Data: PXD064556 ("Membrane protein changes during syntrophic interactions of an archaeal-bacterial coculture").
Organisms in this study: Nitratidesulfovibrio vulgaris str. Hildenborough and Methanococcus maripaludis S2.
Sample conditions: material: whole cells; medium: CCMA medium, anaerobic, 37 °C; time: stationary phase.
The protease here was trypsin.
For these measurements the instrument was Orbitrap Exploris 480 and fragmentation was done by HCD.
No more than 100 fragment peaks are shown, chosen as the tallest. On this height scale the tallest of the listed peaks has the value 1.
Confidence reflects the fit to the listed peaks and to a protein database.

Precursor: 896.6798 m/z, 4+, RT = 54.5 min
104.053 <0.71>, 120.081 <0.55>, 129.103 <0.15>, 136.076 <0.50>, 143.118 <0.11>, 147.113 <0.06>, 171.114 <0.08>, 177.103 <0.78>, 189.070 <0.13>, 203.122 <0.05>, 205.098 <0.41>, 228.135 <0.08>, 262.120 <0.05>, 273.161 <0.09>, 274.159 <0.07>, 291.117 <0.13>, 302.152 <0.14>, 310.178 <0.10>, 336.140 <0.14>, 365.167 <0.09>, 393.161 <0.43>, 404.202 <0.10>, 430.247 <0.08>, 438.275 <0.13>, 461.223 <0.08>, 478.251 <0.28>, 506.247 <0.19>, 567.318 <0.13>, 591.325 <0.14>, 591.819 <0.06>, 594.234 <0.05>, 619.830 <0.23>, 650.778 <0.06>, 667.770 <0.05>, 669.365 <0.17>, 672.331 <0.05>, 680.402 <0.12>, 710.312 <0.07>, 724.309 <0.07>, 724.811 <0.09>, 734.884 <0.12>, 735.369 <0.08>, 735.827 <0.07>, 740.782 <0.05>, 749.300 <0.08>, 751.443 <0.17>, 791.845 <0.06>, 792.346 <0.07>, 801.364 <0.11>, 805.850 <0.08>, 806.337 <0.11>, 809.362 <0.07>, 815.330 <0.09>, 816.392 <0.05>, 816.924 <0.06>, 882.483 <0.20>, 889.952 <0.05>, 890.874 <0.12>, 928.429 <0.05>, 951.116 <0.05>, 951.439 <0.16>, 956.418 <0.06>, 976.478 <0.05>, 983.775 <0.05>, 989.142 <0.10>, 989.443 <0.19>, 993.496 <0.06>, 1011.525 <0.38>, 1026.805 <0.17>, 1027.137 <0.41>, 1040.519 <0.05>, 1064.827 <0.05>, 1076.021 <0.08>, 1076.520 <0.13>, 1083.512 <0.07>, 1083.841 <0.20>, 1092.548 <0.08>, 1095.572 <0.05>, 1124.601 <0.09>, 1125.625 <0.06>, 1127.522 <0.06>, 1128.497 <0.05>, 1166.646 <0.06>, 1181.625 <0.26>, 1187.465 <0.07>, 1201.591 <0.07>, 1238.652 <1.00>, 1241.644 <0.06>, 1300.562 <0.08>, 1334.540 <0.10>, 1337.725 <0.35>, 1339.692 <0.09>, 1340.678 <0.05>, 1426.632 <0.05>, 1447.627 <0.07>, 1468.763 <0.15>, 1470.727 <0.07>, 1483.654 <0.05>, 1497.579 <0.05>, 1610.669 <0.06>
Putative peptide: GFMGILNGDYDHLAEGDFYMVGGIEMALEKYK 0.99
Formula: C162H239N37O49S3
Cleavages seen: 20 of 31
Source protein: ATP synthase subunit beta (atpD, Q72E04)
Measured neutral mass: 3582.690 Da
Order not fixed by the main ion series: G1-F2, L6-N7, G8-L13, A14-D17, F18-Y19
Fragment assignments:
104.053,imm(M)
120.081,imm(F)
129.103,y1-H2O
136.076,imm(Y)
143.118,internal-GI-CO
147.113,y1
171.114,internal-GI
177.103,a2
189.070,internal-MG
205.098,b2
228.135,internal-LN
310.178,y2
336.140,b3
365.167,a4
393.161,b4
438.275,y3
478.251,a5
506.247,b5
567.318,y4
591.325,y10^2
619.830,y11^2
669.365,y12^2
680.402,y5
734.884,y13^2
751.443,y6
882.483,y7
889.952,y15^2
951.116,y25^3
1011.525,y8
1076.021,y19^2
1076.520,y19^2 iso1
1083.512,y29^3
1083.841,y29^3 iso1
1124.601,y9
1181.625,y10
1238.652,y11
1337.725,y12
1468.763,y13